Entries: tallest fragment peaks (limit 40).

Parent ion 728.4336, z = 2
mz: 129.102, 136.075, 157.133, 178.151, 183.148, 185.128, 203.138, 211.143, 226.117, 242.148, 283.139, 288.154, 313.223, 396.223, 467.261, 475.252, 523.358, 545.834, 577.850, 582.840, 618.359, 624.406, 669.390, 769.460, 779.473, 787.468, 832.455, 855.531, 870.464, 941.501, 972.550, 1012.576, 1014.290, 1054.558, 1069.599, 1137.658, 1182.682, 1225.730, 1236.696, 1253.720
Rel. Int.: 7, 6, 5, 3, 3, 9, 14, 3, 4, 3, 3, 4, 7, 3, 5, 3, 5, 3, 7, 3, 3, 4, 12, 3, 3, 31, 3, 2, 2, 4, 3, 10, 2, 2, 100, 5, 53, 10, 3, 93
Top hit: KLAPITYPQGLALA, secure
PTMs: none; Chemical formula: C69H114N16O18; Theoretical neutral mass: 1454.8497 Da; Explained intensity: 88%; Bonds covered: 8 of 13
Fragment ions:
136.075: Y immonium
183.148: int. PI-CO
185.128: y2-H2O
203.138: y2
211.143: int. PI
226.117: int. PQ
242.148: int. GLA
283.139: int. PQG
313.223: b3
396.223: int. PQGL
467.261: int. PQGLA
475.252: int. PITY
523.358: b5
582.840: b11-H2O++
618.359: b12-H2O++
624.406: b6
669.390: y7
769.460: b7-H2O
787.468: b7
832.455: y8
1012.576: b9
1069.599: b10
1182.682: b11
1225.730: a12
1236.696: b12-NH3
1253.720: b12

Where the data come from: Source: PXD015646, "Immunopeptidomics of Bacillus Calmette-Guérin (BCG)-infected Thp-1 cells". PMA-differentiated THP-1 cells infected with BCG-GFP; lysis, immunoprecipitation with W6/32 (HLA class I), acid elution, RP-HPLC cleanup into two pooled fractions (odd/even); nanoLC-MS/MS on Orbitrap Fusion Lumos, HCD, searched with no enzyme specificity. Experimental condition: organism: Homo sapiens infected with Mycobacterium bovis BCG; strain: THP-1; material: macrophage-like cells (PMA-differentiated); treatment: infection with BCG-GFP; extract: HLA class I-bound peptides (W6/32 immunoprecipitation); fraction: pooled odd HPLC fractions. The workflow contained no protease digestion step. Recorded on Orbitrap Fusion Lumos.